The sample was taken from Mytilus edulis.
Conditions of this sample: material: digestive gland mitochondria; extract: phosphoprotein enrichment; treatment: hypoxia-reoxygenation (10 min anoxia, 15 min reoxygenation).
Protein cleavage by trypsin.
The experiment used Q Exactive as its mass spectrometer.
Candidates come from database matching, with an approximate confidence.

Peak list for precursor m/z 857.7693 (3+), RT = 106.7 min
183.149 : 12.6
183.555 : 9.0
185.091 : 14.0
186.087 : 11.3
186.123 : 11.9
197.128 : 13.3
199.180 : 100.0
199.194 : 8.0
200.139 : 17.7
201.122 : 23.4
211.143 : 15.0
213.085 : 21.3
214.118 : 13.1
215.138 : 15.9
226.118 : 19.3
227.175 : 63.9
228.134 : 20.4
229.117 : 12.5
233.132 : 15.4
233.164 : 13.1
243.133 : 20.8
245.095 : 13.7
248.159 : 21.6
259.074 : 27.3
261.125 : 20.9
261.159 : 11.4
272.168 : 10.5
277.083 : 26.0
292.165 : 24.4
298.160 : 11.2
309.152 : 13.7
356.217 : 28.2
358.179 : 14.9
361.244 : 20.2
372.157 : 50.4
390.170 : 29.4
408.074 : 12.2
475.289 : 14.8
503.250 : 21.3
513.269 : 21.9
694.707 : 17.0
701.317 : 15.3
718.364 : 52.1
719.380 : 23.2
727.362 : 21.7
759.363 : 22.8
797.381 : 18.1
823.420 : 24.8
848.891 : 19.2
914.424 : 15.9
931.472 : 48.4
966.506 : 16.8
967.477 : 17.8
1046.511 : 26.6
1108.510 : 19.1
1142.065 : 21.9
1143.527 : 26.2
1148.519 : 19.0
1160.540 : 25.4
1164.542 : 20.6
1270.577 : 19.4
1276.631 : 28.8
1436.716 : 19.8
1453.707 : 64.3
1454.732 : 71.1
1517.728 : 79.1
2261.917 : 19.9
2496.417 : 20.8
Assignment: ILEM[Oxidation]LFYKPM[Oxidation]INDNVNENLTK, 99%
PTMs: oxidation on M4 and oxidation on M10
Calculated monoisotopic mass: 2570.2760 Da
Intensity explained: 43%
Bond coverage: 12 of 20
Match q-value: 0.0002
Fragment assignments: 199.18 a2+, 227.18 b2+, 248.16 y2+, 356.22 b3+, 358.18 PM[Oxidation]I internal, 361.24 y3+, 372.16 LEM[Oxidation]-H2O internal, 390.17 LEM[Oxidation] internal, 475.29 y4+, 503.25 b4+, 718.36 y6+, 727.36 y13-CH4SO++, 759.36 y13++, 823.42 y14++, 931.47 y8+, 1046.51 y9+, 1143.53 y10-NH3+, 1160.54 y10+, 1164.54 y19-NH3++, 1517.73 y13+